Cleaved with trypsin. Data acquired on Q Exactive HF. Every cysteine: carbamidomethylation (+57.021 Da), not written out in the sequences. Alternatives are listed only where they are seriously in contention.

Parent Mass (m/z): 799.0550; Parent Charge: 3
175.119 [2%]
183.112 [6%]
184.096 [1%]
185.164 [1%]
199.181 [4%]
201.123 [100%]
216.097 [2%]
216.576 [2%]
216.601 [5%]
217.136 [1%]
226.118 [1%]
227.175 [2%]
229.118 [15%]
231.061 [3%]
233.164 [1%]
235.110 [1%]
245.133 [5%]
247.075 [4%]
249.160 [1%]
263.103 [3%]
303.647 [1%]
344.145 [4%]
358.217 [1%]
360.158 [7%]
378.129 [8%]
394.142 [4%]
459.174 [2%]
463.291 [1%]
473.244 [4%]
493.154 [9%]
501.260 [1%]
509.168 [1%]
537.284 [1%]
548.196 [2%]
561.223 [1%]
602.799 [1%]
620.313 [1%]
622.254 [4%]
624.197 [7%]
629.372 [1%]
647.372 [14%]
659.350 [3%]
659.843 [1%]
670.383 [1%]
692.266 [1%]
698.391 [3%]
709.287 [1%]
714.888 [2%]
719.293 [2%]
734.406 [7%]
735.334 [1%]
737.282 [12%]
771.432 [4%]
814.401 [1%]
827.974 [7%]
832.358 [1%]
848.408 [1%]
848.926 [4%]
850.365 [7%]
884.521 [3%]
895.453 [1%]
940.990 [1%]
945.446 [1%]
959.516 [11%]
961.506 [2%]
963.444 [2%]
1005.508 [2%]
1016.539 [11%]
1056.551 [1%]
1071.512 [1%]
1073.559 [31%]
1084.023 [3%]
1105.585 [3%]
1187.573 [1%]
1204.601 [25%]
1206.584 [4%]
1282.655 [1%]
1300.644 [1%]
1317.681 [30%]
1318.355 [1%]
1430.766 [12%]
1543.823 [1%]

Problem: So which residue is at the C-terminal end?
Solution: That is lysine (K).

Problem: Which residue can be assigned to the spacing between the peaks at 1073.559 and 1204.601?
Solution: Delta = 131.042; match: methionine (M) (residue mass 131.040).

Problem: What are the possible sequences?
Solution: DIDDFDMLILMGGPQSPSSTKK
Confidence in the match: 0.99
Not ruled out: none found

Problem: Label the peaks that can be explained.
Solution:
m/z 463.291: y4
m/z 647.372: y6
m/z 734.406: y7
m/z 959.516: y9
m/z 1016.539: y10
m/z 1073.559: y11
m/z 537.284: y11++
m/z 1204.601: y12
m/z 602.799: y12++
m/z 1317.681: y13
m/z 659.350: y13++
m/z 1430.766: y14
m/z 895.453: y17++
m/z 1084.023: y20++
m/z 229.118: b2
m/z 344.145: b3
m/z 459.174: b4
m/z 1187.573: y12-NH3
m/z 1300.644: y13-NH3
m/z 201.123: a2
m/z 199.181: int. LI-CO
m/z 216.097: int. QS
m/z 217.136: int. ML-CO
m/z 226.118: int. PQ
m/z 227.175: int. LI
m/z 231.061: int. DD
m/z 235.110: int. DF-CO
m/z 245.133: int. ML
m/z 247.075: int. DM
m/z 263.103: int. DF
m/z 358.217: int. MLI
m/z 360.158: int. DML
m/z 378.129: int. DDF
m/z 394.142: int. FDM
m/z 473.244: int. DMLI
m/z 493.154: int. DDFD
m/z 509.168: int. DFDM

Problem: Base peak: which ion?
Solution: The signal at m/z 201.123 corresponds to a2, namely the first 2 residues (DI), charge 1+, minus CO.

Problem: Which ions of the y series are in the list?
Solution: y4, y6, y7, y9, y10, y11, y12, y13, y14, y17 and y20.

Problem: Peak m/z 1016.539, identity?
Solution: m/z 1016.539 is due to y10, that is, the last 10 residues (GPQSPSSTKK), charge 1+.